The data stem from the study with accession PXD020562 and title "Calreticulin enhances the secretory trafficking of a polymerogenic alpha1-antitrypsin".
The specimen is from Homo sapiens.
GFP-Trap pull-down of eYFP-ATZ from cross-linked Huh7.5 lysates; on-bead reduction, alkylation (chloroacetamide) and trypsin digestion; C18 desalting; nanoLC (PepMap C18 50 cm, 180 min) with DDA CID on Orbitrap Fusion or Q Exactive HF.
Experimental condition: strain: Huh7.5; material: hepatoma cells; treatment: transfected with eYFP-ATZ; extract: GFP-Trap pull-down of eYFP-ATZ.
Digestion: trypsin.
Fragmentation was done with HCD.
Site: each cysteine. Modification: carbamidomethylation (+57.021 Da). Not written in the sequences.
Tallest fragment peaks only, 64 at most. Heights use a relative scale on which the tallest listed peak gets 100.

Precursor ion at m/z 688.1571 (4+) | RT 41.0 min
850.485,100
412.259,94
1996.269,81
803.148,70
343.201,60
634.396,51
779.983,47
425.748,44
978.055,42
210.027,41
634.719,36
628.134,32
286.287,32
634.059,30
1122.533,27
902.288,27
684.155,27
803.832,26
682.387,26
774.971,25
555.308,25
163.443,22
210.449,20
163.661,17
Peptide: KDVPVKKPAGPSISKPAAKPAAAGAPPAK
Assignment confidence: about even
Competing matches: n/a
Precursor neutral mass: 2748.599 Da
Peak annotations:
m/z 850.485: y10
m/z 412.259: y4
m/z 803.148: y26^3
m/z 343.201: b3
m/z 634.396: b19^3 isotope
m/z 425.748: y10^2
m/z 978.055: y22^2
m/z 634.059: b19^3
m/z 682.387: y8